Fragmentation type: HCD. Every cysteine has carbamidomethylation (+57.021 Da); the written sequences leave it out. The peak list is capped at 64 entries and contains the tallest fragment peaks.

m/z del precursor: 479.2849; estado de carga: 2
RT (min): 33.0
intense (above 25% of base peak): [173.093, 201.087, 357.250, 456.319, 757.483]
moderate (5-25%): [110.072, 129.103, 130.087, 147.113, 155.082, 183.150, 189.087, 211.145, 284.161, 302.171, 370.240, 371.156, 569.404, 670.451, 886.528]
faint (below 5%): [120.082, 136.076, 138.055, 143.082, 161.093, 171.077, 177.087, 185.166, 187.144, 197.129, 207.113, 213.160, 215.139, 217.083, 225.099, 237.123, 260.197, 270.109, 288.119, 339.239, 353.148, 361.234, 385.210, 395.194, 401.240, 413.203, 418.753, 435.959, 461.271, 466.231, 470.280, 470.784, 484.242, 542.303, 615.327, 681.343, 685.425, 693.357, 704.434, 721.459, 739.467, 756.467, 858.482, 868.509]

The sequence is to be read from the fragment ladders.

The precursor ion (m/z 479.2849, charge 2+) has a neutral mass of 956.555 Da.

From a start of water plus a proton (19.018), the y ions read from the C-terminal end:
y1 147.113: +128.095 = K
y2 260.197: +113.084 = L/I
y3 357.250: +97.053 = P
y4 456.319: +99.069 = V
y5 569.404: +113.085 = L/I
y6 670.451: +101.047 = T
y7 757.483: +87.032 = S
y8 886.528: +129.045 = E
Remainder from the last y ion to MH+: 71.03 = A

b ions in order from the N-terminus, measured from a proton (1.007):
b2 201.087: +200.080 = possibly A + E (order not shown)
b3 288.119: +87.032 = S

The spectrum is assigned to AESTIVPIK, calculated mass 956.554 Da. The mass differences alone cannot distinguish L from I.

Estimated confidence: firm
Fragment assignments: 147.113: y1; 260.197: y2; 357.250: y3; 456.319: y4; 569.404: y5; 670.451: y6; 757.483: y7; 886.528: y8; 201.087: b2; 288.119: b3; 129.103: y1-H2O; 130.087: y1-NH3; 339.239: y3-H2O; 739.467: y7-H2O; 370.240: y7-H2O 2+; 868.509: y8-H2O; 270.109: b3-H2O; 371.156: b4-H2O; 484.242: b5-H2O; 173.093: a2; 470.280: parent-H2O 2+; 161.093: int(ST-CO); 171.077: int(ST-H2O); 183.150: int(PI-CO); 185.166: int(IV-CO); 187.144: int(TI-CO); 189.087: int(ST); 197.129: int(VP); 211.145: int(PI); 213.160: int(IV); 215.139: int(TI); 217.083: int(ES); 284.161: int(STI-H2O); 302.171: int(STI); 401.240: int(STIV); 470.784: parent-H2O 2+ M+1